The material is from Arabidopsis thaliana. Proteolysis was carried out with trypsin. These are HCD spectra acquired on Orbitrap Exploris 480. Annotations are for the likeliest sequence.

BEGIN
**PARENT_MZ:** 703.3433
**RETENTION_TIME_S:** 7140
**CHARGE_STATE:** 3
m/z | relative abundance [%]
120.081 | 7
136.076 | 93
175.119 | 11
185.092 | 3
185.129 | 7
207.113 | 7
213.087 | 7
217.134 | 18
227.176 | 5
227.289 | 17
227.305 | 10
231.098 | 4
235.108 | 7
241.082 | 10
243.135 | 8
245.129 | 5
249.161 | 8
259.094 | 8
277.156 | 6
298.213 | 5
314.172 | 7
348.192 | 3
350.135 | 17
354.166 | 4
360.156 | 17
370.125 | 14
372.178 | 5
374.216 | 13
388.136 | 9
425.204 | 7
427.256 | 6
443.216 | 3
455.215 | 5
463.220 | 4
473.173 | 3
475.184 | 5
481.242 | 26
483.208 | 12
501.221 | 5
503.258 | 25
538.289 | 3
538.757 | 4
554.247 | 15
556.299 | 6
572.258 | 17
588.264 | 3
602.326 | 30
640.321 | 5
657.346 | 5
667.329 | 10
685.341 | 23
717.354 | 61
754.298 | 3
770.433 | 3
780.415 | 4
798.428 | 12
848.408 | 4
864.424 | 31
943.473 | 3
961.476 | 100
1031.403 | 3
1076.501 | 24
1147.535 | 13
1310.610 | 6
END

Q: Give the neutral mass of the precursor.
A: 2107.008 Da, obtained as 3 × (m/z − 1.00728).

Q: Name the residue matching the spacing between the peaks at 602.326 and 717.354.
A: The distance between the peaks is 115.028, which fits the residue mass of aspartate (D), 115.027.

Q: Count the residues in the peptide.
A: Its length is 18 residues.

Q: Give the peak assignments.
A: 175.119 (y1) | 374.216 (y3) | 503.258 (y4) | 602.326 (y5) | 717.354 (y6) | 864.424 (y7) | 481.242 (y8(2+)) | 1076.501 (y9) | 538.757 (y9(2+)) | 1310.610 (y11) | 259.094 (b2) | 388.136 (b3) | 501.221 (b4) | 572.258 (b5) | 685.341 (b6) | 798.428 (b7) | 241.082 (b2-18) | 370.125 (b3-18) | 483.208 (b4-18) | 554.247 (b5-18) | 667.329 (b6-18) | 780.415 (b7-18) | 943.473 (b8-18) | 231.098 (a2) | 657.346 (a6) | 770.433 (a7) | 185.092 (int(DP-28)) | 185.129 (int(LA)) | 207.113 (int(YA-28)) | 213.087 (int(DP)) | 217.134 (int(PF-28)) | 227.176 (int(LL)) | 235.108 (int(YA)) | 243.135 (int(EL)) | 245.129 (int(PF)) | 249.161 (int(LY-28)) | 277.156 (int(LY)) | 298.213 (int(LAL)) | 314.172 (int(ELA)) | 348.192 (int(LYA)) | 350.135 (int(YAD)) | 354.166 (int(EEL-18)) | 360.156 (int(DPF)) | 372.178 (int(EEL)) | 427.256 (int(ELAL)) | 443.216 (int(EELA)) | 463.220 (int(LYAD)) | 475.184 (int(DPFD)) | 588.264 (int(PFDVE)) | 120.081 (F immonium) | 136.076 (Y immonium)

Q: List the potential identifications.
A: EEELALLYADPFDVEAQR
Estimated confidence: confident
Other possibilities: none found